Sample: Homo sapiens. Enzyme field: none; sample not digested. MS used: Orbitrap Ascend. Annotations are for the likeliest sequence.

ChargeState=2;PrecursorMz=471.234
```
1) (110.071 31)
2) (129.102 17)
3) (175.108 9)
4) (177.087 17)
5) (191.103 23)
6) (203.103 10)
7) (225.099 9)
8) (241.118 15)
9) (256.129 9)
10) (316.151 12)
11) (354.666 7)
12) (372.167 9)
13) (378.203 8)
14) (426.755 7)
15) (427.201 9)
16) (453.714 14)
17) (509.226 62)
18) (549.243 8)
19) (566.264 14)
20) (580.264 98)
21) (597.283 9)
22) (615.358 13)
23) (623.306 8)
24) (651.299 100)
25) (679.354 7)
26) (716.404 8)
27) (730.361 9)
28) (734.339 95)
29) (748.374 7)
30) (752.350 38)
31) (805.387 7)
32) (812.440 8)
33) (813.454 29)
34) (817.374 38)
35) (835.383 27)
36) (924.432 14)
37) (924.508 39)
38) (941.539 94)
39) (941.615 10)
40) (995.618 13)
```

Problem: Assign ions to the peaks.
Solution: b6 = 651.299, b5 = 580.264, b7-H2O = 734.339, b4 = 509.226, b7 = 752.350, immonium H = 110.071, b8-H2O = 835.383, int TT = 203.103, b8++ = 427.201, b2 = 225.099, b3 = 372.167, int TT-CO = 175.108, a6 = 623.306

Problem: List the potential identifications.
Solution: HSFHAATTA-[Amidated]
Probability correct: 0.99